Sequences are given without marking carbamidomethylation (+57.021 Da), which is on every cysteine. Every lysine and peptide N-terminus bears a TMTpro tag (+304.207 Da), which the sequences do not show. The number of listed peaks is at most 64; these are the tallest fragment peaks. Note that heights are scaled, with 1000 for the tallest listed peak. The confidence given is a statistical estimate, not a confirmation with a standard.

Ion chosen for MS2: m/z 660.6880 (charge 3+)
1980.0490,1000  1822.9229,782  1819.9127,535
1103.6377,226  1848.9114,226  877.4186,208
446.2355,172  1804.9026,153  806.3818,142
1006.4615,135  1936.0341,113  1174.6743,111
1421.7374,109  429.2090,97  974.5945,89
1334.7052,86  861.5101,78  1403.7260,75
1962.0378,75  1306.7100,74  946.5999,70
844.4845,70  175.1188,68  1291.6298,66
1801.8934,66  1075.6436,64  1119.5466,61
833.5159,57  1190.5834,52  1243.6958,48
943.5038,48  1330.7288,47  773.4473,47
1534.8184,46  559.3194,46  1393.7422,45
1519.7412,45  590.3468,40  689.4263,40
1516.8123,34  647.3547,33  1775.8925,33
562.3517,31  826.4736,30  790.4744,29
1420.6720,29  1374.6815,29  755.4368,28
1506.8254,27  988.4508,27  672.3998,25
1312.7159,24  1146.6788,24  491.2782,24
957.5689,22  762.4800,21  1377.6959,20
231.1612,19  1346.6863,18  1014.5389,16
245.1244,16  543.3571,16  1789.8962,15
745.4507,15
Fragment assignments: 175.12: y1, 231.16: b1(2+), 245.12: y2-17, 429.21: y4-17, 446.24: y4, 543.36: b2-17, 559.32: y5, 672.40: b3-17, 689.43: b3, 762.48: a4, 773.45: b4-17, 790.47: b4, 806.38: y7, 833.52: a5, 844.48: b5-17, 861.51: b5, 877.42: y8, 946.60: a6, 957.57: b6-17, 974.59: b6, 988.45: y9-18, 1006.46: y9, 1075.64: a7, 1103.64: b7, 1119.55: y10, 1146.68: a8, 1174.67: b8, 1190.58: y11, 1291.63: y12, 1306.71: a9, 1334.71: b9, 1393.74: a10, 1403.73: b10-18, 1420.67: y13, 1421.74: b10, 1506.83: a11, 1516.81: b11-18, 1519.74: y14, 1534.82: b11, 1980.05: parent
Sequence: RVETALEACSLPSSR
Estimated probability: 0.99
Mods: only the fixed ones
Elemental formula: C76[13C]7H143N23[15N]2O28S
Calculated monoisotopic mass: 1979.0431 Da
Mass error: -0.5 ppm
Matched intensity: 60%
Source protein: 1-phosphatidylinositol 4,5-bisphosphate phosphodiesterase beta-1 (Plcb1, P10687)
Residues: 184-198
Precursor neutral mass: 1979.042 Da
Residues the ladder does not order: P12-S14

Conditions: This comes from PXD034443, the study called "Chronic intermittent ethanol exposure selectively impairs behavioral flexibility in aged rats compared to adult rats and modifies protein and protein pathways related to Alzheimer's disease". Sample origin: Rattus norvegicus. Sample details: material: hippocampus; time: aged (70 weeks old at start); tmt mix: ethanol gavage and water gavage rats; fraction: 21. The digest was prepared with trypsin. Source instrument: Q Exactive HF.